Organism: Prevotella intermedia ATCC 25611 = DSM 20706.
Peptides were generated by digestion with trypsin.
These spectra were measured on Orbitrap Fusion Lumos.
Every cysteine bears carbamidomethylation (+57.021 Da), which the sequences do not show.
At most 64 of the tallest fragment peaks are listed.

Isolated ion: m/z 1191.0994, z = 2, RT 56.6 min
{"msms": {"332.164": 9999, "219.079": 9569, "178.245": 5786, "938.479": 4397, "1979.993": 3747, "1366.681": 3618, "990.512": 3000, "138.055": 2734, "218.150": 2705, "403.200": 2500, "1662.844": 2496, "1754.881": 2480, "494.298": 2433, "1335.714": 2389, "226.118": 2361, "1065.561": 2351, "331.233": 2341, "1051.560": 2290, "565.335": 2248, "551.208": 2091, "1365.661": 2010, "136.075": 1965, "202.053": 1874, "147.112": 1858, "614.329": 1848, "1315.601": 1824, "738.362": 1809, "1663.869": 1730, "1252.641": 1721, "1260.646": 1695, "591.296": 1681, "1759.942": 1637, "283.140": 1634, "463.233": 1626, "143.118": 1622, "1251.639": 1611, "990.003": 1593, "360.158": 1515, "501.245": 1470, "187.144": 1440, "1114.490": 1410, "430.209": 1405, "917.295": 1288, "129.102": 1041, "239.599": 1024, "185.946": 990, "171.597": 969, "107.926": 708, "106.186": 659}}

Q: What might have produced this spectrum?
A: AM(ox)LAPQGFALNWTDNAVAYLAK (very strong, 99%)

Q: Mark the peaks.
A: 129.10 = y1-H2O, 136.08 = immonium Y, 147.11 = y1, 218.15 = y2, 219.08 = b2, 283.14 = int(PQG), 331.23 = y3, 332.16 = b3, 403.20 = b4, 430.21 = int(PQGF), 494.30 = y4, 501.25 = int(PQGFA), 565.34 = y5, 614.33 = int(PQGFAL), 990.00 = y18 2+, 990.51 = y18 2+ isotope, 1065.56 = y10, 1251.64 = y11, 1252.64 = b12-CH4SO

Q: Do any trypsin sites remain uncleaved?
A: None.

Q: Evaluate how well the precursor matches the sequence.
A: Calculated m/z: 1191.1016; error: -1.8 ppm.

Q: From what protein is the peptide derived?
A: Chaperone protein ClpB (clpB, A0A2G9IGD8), residues 789 to 810.

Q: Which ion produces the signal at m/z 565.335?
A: m/z 565.335 represents y5, namely the last 5 residues (AYLAK), charge 1+.